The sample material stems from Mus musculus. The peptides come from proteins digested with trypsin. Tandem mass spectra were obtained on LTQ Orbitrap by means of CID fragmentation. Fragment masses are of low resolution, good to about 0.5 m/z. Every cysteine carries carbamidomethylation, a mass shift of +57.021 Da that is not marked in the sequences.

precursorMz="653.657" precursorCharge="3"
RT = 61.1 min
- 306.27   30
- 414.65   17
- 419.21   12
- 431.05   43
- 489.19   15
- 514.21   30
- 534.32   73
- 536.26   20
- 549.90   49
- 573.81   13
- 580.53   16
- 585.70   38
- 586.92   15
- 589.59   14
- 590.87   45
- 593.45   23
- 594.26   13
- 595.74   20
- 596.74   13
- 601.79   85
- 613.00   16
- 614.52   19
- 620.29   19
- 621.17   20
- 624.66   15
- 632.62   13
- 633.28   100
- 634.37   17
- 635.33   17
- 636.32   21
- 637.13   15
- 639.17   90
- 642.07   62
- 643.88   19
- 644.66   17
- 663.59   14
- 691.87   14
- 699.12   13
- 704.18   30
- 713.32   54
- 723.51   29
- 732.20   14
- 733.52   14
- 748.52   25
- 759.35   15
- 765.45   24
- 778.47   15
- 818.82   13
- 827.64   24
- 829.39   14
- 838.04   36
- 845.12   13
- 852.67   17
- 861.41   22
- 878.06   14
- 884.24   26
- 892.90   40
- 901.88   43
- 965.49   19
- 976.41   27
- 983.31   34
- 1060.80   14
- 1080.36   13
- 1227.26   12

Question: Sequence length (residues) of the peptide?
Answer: Peptide length = 16 residues.

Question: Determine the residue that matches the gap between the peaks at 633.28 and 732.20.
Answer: Taking the difference yields 98.92, in agreement with valine (V), residue mass 99.07.

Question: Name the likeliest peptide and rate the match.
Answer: {"[Carbamyl]-LQQTQNQVDEVVDIMR": "fairly high, 90%"}

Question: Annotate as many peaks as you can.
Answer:
306.27 y2
419.21 y3
489.19 y8++
514.21 b4
534.32 y4
549.90 b9++
614.52 b10++
633.28 y5
634.37 y5 isotope
642.07 b5
713.32 b12++
723.51 y12++
732.20 y6
827.64 b14++
838.04 y14++
861.41 y7
892.90 b15++
901.88 y15++
976.41 y8
983.31 b8